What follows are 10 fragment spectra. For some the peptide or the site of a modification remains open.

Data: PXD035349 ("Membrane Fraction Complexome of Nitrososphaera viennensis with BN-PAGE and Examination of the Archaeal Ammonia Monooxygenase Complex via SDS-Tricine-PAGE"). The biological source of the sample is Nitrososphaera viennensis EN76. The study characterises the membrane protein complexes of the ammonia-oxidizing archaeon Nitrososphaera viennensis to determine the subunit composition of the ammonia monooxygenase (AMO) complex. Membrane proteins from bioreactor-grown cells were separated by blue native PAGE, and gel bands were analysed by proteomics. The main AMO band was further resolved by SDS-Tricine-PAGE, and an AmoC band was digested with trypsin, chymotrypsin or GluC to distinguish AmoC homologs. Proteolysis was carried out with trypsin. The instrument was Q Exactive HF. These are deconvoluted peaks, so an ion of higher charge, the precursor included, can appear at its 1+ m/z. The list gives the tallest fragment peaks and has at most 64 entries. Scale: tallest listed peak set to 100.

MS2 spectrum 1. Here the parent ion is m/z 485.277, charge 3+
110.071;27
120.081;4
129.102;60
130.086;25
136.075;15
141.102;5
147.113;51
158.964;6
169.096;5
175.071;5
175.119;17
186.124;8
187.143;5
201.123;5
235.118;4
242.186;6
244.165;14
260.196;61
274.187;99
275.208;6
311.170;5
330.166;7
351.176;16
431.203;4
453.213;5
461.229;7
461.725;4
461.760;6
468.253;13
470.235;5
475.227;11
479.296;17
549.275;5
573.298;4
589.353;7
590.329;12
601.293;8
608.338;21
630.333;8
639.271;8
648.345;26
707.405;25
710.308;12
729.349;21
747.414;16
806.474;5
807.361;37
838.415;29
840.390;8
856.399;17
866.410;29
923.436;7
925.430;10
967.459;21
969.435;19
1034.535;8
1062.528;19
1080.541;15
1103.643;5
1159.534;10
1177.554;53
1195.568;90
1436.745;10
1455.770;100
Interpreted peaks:
y1: 147.113
y2: 275.208
y4: 479.296
y5: 608.338
y6: 707.405
y7: 806.474
y10: 1103.643
b3: 351.176
b5: 549.275
b6: 648.345
b7: 747.414
y1-H2O: 129.102
y1-NH3: 130.086
y5-H2O: 590.329
b4-NH3: 431.203
b6-H2O: 630.333
a2: 186.124
immonium H: 110.071
immonium F: 120.081
Plausible peptides:
1. NVHPTVVVEGFKK | 99%
Explained intensity: 29%

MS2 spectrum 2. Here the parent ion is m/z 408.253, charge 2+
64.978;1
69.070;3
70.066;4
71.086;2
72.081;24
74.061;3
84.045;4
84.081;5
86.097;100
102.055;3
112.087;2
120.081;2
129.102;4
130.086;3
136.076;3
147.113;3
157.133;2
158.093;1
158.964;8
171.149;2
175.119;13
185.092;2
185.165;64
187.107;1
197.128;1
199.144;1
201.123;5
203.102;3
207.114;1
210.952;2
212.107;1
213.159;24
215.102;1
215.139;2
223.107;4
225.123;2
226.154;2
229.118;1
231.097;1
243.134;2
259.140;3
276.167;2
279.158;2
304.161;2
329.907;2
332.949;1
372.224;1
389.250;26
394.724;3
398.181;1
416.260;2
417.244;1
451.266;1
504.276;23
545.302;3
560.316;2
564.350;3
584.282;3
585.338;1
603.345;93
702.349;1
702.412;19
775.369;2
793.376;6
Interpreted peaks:
y1: 175.119
y2: 276.167
y3: 389.250
y4: 504.276
y5: 603.345
y6: 702.412
b2: 213.159
y1-NH3: 158.093
y2-NH3: 259.140
y3-NH3: 372.224
y5-H2O: 585.338
a2: 185.165
internal-VV-CO: 171.149
internal-VD-CO: 187.107
internal-LT-H2O: 197.128
internal-VV: 199.144
internal-DL-CO: 201.123
internal-VD: 215.102
internal-LT: 215.139
internal-DL: 229.118
immonium V: 72.081
immonium T: 74.061
immonium L/I: 86.097
immonium R-NH3: 112.087
Plausible peptides:
1. IVVDLTR | 99%
Explained intensity: 80%

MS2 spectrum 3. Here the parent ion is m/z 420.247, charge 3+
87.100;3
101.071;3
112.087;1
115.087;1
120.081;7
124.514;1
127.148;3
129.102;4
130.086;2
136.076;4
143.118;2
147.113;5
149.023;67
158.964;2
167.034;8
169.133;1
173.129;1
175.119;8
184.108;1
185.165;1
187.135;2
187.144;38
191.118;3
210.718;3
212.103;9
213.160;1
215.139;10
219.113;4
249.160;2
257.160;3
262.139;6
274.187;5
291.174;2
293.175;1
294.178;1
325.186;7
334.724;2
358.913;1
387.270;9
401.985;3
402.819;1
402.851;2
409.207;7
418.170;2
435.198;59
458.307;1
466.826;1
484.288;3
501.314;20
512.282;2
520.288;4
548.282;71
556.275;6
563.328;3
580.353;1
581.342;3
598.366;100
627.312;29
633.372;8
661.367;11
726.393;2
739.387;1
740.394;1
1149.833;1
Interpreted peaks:
y1: 175.119
y2: 274.187
y3: 387.270
y4: 501.314
y5: 598.366
b3: 435.198
b4: 548.282
b5: 661.367
y2-NH3: 257.160
y4-NH3: 484.288
y5-NH3: 581.342
y5-NH3++: 291.174
b3-NH3: 418.170
a4: 520.288
a5: 633.372
internal-PN-CO: 184.108
internal-IV-CO: 185.165
internal-PN: 212.103
internal-IV: 213.160
internal-IPN: 325.186
immonium R-NH3: 112.087
immonium Y: 136.076
Plausible peptides:
1. RYDLIPNIVR | 99%
Explained intensity: 58%

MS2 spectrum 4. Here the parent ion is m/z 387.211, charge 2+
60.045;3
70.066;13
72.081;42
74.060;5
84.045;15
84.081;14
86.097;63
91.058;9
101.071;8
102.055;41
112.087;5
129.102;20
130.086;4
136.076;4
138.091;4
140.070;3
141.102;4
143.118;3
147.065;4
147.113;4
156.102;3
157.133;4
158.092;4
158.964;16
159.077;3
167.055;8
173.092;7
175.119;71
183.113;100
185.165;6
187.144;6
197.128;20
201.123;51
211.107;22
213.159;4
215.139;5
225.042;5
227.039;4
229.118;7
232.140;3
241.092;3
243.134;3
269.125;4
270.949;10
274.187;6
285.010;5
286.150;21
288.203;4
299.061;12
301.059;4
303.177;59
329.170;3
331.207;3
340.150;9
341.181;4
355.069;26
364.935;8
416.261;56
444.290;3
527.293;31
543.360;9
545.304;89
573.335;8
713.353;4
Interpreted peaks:
y1: 175.119
y2: 232.140
y3: 331.207
y4: 444.290
y5: 573.335
y1-NH3: 158.092
a2: 173.092
immonium V: 72.081
immonium E-H2O: 84.045
immonium L/I: 86.097
immonium E: 102.055
immonium R-NH3: 112.087
Plausible peptides:
1. AEELVGR | 98%
Explained intensity: 27%

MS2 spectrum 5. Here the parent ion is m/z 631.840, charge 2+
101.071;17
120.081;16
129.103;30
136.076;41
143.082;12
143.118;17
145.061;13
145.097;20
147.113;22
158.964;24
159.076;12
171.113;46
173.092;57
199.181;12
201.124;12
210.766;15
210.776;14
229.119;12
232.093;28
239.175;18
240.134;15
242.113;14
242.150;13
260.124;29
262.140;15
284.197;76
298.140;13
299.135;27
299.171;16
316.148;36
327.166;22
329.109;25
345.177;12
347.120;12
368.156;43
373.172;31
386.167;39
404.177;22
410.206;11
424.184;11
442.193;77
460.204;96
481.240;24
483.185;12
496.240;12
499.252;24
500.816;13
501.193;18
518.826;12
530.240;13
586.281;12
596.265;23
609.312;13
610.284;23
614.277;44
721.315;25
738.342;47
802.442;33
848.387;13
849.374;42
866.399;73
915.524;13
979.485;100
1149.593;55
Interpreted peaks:
y1: 147.113
y2: 262.140
y4: 496.240
y5: 610.284
y6: 738.342
y7: 866.399
y8: 979.485
y10: 1149.593
b2: 171.113
b3: 284.197
y1-H2O: 129.103
y6-NH3: 721.315
y7-H2O: 848.387
y7-NH3: 849.374
y8-H2O++: 481.240
a2: 143.118
immonium Q: 101.071
immonium F: 120.081
Plausible peptides:
1. IGILQQNSFDK | 99%
Explained intensity: 38%

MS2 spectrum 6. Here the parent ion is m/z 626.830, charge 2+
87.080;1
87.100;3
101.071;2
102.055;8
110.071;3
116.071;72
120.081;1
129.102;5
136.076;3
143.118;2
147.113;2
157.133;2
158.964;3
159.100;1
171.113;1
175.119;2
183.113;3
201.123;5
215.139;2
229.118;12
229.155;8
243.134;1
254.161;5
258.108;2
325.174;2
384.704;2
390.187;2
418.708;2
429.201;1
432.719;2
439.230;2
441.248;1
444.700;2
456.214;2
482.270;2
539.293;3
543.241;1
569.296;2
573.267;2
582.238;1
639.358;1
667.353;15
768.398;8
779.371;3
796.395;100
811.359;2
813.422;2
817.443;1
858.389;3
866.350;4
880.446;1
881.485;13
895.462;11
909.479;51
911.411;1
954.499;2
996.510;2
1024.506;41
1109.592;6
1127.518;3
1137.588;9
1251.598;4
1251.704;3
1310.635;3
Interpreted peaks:
y1: 116.071
y2: 229.155
b2: 229.118
b4: 482.270
b8: 895.462
b9: 1024.506
b10: 1137.588
b10++: 569.296
y8-H2O: 909.479
b8-H2O++: 439.230
a2: 201.123
a9: 996.510
a10: 1109.592
internal-EL-CO: 215.139
internal-EL: 243.134
internal-PR: 254.161
internal-QE: 258.108
internal-PRPST: 539.293
internal-PSTQE: 543.241
internal-PRPSTQ: 667.353
immonium Q: 101.071
immonium E: 102.055
Plausible peptides:
1. LDPRPSTQELP | 99%
Explained intensity: 56%

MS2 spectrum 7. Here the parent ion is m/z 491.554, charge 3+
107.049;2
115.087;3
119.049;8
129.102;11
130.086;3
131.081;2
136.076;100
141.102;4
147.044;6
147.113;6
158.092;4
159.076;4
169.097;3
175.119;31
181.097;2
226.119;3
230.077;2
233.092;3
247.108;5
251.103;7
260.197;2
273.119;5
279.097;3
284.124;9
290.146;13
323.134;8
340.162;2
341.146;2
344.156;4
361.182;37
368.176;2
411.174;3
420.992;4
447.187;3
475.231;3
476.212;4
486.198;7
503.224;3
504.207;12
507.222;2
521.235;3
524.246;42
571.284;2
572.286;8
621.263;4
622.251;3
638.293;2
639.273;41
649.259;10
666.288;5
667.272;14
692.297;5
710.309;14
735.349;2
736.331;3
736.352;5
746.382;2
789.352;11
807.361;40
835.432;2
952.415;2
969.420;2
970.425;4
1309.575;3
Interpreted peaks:
y1: 175.119
y3: 361.182
y3++: 181.097
y4: 476.212
y5: 639.273
y1-NH3: 158.092
y3-NH3: 344.156
y5-H2O: 621.263
y5-NH3: 622.251
internal-YD-CO: 251.103
internal-YD: 279.097
immonium Y: 136.076
Plausible peptides:
1. M[Oxidation]MVAAGKEYDDAR | 40%
2. MM[Oxidation]VAAGKEYDDAR | 20%
3. M[Oxidation]MVAAGKEYDADR | 5%
4. another sequence or form | 35%

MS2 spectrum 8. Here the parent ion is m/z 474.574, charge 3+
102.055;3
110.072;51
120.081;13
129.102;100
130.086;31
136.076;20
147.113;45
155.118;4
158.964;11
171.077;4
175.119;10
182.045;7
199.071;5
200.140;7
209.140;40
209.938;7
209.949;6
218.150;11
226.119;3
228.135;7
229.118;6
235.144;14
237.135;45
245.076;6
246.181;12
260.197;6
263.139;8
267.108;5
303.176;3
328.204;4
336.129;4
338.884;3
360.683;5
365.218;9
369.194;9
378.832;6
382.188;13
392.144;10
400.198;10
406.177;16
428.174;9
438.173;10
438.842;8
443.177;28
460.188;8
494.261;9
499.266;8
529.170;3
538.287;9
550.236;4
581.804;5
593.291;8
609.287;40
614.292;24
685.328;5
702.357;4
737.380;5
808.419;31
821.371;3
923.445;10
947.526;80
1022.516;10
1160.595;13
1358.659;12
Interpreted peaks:
y1: 147.113
y2: 218.150
y3: 365.218
y4: 494.261
y5: 609.287
y6: 737.380
y6++: 369.194
y7: 808.419
y8: 923.445
y9: 1022.516
y10++: 593.291
b2: 237.135
b3: 400.198
b4: 499.266
b5: 614.292
b6: 685.328
y1-H2O: 129.102
y1-NH3: 130.086
y2-H2O: 200.140
y6-NH3++: 360.683
b3-H2O: 382.188
a2: 209.140
internal-VY-CO: 235.144
internal-DE: 245.076
internal-VY: 263.139
internal-DEF: 392.144
immonium E: 102.055
immonium H: 110.072
immonium F: 120.081
immonium Y: 136.076
Plausible peptides:
1. HVYVDAKDEFAK | 99%
Explained intensity: 65%

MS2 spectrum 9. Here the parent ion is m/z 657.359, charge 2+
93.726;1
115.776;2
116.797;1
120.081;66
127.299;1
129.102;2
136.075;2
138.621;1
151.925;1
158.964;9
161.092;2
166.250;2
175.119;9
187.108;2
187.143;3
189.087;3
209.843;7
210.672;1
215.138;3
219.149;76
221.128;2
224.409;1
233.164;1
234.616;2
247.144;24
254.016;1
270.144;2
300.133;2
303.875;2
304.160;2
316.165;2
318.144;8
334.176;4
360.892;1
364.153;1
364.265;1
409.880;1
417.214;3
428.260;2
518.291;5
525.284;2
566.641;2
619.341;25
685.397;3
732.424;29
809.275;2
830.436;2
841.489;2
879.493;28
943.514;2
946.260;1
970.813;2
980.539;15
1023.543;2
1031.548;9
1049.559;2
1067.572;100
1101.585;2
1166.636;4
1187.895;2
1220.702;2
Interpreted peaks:
y1: 175.119
y2: 304.160
y4: 518.291
y5: 619.341
y6: 732.424
y7: 879.493
y8: 980.539
y9: 1067.572
y10: 1166.636
b2: 247.144
b3: 334.176
y9-H2O: 1049.559
y9-H2O++: 525.284
b3-H2O: 316.165
b4-H2O: 417.214
a2: 219.149
internal-ST-CO: 161.092
internal-VS: 187.108
internal-LT-CO: 187.143
internal-ST: 189.087
internal-LT: 215.138
immonium F: 120.081
Plausible peptides:
1. FVSTFLTTLER | 99%
Explained intensity: 82%

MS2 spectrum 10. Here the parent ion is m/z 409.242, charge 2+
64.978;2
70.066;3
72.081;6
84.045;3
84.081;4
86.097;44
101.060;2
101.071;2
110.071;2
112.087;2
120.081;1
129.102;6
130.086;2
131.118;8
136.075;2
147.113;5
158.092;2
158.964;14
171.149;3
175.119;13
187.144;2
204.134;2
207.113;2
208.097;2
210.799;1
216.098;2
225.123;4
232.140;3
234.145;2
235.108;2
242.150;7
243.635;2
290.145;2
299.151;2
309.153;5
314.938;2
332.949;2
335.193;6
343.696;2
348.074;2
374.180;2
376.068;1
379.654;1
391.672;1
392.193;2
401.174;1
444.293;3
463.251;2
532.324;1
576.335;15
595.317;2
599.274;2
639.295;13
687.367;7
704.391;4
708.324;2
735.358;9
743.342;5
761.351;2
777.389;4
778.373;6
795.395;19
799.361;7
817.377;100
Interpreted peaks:
y1: 147.113
y2: 234.145
y3: 335.193
y4: 463.251
y5: 576.335
y6: 704.391
b2: 242.150
y1-H2O: 129.102
y1-NH3: 130.086
y6-NH3: 687.367
y6-H2O++: 343.696
b2-NH3: 225.123
immonium Q-NH3: 84.045
immonium K-NH3: 84.081
immonium L/I: 86.097
immonium Q: 101.071
Plausible peptides:
1. LQLQTSK | 99%
Explained intensity: 30%